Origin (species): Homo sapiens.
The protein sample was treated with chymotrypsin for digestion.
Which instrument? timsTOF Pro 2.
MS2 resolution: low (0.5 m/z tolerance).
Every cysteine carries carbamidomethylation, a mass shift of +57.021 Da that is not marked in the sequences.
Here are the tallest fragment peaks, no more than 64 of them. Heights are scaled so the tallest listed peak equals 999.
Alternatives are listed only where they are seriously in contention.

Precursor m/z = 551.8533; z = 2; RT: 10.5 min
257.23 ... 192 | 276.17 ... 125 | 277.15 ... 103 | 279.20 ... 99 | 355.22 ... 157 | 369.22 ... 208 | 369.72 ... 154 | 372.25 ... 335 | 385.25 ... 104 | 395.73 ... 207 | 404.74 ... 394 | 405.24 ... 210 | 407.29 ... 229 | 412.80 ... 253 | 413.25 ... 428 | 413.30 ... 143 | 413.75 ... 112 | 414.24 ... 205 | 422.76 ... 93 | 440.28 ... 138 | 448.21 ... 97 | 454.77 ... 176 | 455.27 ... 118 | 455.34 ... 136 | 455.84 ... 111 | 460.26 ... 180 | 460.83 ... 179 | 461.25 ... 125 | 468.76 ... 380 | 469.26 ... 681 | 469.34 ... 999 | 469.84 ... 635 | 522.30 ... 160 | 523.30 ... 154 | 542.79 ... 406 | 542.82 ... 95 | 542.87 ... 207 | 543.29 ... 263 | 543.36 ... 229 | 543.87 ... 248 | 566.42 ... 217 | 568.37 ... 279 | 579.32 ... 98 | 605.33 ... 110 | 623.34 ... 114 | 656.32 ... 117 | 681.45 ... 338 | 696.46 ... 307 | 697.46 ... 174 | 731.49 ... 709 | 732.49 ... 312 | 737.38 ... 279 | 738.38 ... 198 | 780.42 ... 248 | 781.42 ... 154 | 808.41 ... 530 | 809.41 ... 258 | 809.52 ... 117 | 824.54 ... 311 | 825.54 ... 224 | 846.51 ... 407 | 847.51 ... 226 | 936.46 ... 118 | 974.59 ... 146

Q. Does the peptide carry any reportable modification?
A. No, none.

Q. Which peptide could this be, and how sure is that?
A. KKDPVKKIF
Match probability: 0.99
Lower-ranked matches: n/a

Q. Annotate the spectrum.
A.
257.23 b2
279.20 y2
355.22 b3-NH3
372.25 b3
407.29 y3
469.26 b4
542.79 parent-H2O^2+
568.37 b5
696.46 b6
697.46 b6 iso1
731.49 y6
732.49 y6 iso1
824.54 b7
846.51 y7
847.51 y7 iso1
974.59 y8

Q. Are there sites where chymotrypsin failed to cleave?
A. Zero missed sites.

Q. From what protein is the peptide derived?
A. Heterogeneous nuclear ribonucleoprotein A/B (HNRNPAB, Q99729), residues 148 to 156.

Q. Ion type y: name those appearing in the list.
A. y2, y3, y6, y7 and y8.